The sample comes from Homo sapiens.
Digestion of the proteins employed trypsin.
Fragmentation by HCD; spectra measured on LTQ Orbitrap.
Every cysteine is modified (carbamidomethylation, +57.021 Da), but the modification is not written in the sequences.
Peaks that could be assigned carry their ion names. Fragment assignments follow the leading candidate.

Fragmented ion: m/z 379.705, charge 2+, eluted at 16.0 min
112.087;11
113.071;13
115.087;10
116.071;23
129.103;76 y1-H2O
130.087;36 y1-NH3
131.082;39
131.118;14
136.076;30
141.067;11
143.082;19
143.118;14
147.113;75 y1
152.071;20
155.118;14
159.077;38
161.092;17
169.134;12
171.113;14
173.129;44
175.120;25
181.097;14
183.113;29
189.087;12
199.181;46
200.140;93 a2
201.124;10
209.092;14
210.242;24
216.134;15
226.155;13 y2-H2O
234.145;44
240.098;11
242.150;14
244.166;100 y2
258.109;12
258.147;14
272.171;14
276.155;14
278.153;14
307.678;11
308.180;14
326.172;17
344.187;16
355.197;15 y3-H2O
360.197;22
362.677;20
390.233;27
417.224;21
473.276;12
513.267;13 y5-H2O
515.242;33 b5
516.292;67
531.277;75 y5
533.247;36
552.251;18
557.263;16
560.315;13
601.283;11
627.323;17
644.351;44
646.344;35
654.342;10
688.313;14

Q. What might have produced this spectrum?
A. NLGTEPK
ID confidence: 98%

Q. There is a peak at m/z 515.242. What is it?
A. Peak at m/z 515.242, assigned b5: the first 5 residues (NLGTE), charge 1+.

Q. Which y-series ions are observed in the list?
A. y1, y2 and y5.